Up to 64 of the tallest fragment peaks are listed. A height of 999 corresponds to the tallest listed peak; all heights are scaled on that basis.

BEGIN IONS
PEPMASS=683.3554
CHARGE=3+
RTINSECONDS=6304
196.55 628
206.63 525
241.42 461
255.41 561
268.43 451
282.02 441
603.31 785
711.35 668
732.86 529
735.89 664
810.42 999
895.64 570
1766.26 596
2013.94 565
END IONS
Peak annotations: 603.31: y6, 711.35: b6, 810.42: b7
Putative peptide: LAEM[+15.9949]LHVPVYLYGEAAQK
Conf.: weak, 60%
Other contenders: none of these, weak, 40%

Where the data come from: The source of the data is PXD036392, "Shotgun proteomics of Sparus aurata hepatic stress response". This sample is of Sparus aurata origin. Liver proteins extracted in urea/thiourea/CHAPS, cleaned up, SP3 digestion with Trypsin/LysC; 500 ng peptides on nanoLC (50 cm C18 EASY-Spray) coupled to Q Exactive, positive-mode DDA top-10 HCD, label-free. Sample details: material: liver; trial: hypoxia; time: 48 h. Enzyme used for proteolysis: trypsin. MS instrument: Q Exactive.